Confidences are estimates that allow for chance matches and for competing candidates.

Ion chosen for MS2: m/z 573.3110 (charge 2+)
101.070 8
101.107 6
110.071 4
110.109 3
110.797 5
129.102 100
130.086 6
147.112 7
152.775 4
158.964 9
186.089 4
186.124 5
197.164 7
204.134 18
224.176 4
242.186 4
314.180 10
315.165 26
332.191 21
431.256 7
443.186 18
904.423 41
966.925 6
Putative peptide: KLAEDSAVQGK - secure, 99%
PTMs: none; Calculated monoisotopic mass: 1144.6088 Da; Mass error: -1.2 ppm; Explained intensity: 81%; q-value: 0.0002
Peak annotations: imm Q (101.070), a1 (101.107), y1-H2O (129.102), y1-NH3 (130.086), y1 (147.112), y2-H2O (186.124), y2 (204.134), b2-H2O (224.176), b2 (242.186), y3-H2O (314.180), y3-NH3 (315.165), y3 (332.191), y4 (431.256), y9 (904.423)

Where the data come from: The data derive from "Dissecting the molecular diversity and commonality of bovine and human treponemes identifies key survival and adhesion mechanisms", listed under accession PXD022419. The digesting enzyme was trypsin. Acquisition was done on Q Exactive.